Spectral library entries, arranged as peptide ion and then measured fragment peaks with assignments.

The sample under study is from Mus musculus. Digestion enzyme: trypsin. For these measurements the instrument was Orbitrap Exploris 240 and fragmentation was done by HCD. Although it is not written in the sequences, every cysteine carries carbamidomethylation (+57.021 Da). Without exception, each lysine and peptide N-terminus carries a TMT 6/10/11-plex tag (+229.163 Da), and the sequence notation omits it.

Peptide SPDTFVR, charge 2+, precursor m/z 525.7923
110.0711;64
112.0868;97 Imm-R-NH3
115.0864;66
116.0705;106
120.0806;691 Imm-F
142.0974;109
158.0921;160 y1-NH3+
173.1497;58
175.1187;972 y1+
213.0869;73 PD internal
230.1696;465 whole tag
249.1232;68 TF internal
257.1604;180 y2-NH3+
274.1869;59 y2+
289.2065;162 a1+
314.1341;85 PDT internal
317.2016;337 b1+
457.2966;63
461.2027;60 PDTF internal
478.2768;79
516.7862;66 precursor-H2O++
522.3027;1000 y4+
529.2816;784 b3+
586.3030;58
612.3189;109 b4-H2O+
630.3289;630 b4+
717.3544;63 y6-NH3+
733.3719;55
734.3813;396 y6+
749.4023;300 a5+
759.3871;70 b5-H2O+
777.3973;516 b5+
821.4153;140
875.4221;60
876.4637;80 b6+
878.4355;57
892.4509;236
893.4493;350
894.4513;474
895.4598;612
Confidence in the match: secure

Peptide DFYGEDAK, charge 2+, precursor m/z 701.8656
110.0711;96
170.0809;54
173.1494;84
175.1187;74
175.1562;59
186.1526;60
188.1594;83
198.0759;87
230.1697;1000 whole tag
273.2119;105
345.1967;497 b1+
376.2753;327 y1+
393.2344;56
433.2970;96
447.3123;591 y2+
464.2699;194 a2+
492.2652;268 b2+
562.3391;139 y3+
586.3382;63
602.3668;146
627.3324;107 a3+
651.3895;114
655.3279;182 b3+
712.3488;102 b4+
748.4030;268 y5+
813.3983;61 a5+
841.3922;124 b5+
904.5969;87
911.4665;159 y6+
956.4187;556 b6+
1027.4541;102 b7+
1045.4656;80
1058.5338;214 y7+
1173.5546;132
1228.5710;74
1229.5867;75
1244.5658;122
1245.5736;164
1246.5891;505
1247.6000;610
Confidence in the match: secure